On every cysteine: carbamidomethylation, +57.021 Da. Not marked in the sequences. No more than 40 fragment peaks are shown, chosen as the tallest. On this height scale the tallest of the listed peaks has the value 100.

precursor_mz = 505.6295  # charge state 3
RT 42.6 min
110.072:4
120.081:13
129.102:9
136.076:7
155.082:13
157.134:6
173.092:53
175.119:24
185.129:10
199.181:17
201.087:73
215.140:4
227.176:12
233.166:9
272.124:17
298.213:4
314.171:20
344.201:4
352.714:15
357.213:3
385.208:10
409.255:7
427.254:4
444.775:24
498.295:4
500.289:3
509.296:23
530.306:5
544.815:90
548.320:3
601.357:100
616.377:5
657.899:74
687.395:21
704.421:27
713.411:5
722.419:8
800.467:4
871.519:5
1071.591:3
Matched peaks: 175.119: y1+ +R; 704.421: y5+; 352.714: y5++; 409.255: y6++ +L; 444.775: y7++ +A; 509.296: y8++ +E; 544.815: y9++ +A; 601.357: y10++ +L; 657.899: y11++ +I; 722.419: y12++ +E; 201.087: b2+ +AE; 314.171: b3+ +I; 427.254: b4+ +L; 498.295: b5+ +A; 687.395: y5-NH3+; 344.201: y5-NH3++; 871.519: y7-NH3+; 500.289: y8-H2O++; 713.411: y12-H2O++; 173.092: a2+; 157.134: LA-CO internal; 185.129: LA internal; 199.181: IL-CO internal; 227.176: IL internal; 272.124: AEA internal; 298.213: ILA internal; 385.208: LAEA internal; 530.306: PYIR internal; 136.076: immonium Y
Best match: AEILAEALPYIRR - 0.99
Modifications: none
Formula: C69H115N19O19
Intensity explained: 91%
Bonds covered: 9 of 12
Precursor neutral mass: 1513.867 Da

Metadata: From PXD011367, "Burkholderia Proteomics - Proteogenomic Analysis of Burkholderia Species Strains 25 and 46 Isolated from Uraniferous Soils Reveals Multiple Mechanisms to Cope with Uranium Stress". Sample organism: Burkholderia sp. H5.7(2011). Recorded for this sample: strain: SRS-46; genome: SAMN08567954; material: cells; treatment: untreated (no uranium); dose: 0 µM uranium; time: 1 day; medium: 4 M medium with 0.04% yeast extract. Digestion: trypsin. The experiment used Q Exactive as its mass spectrometer.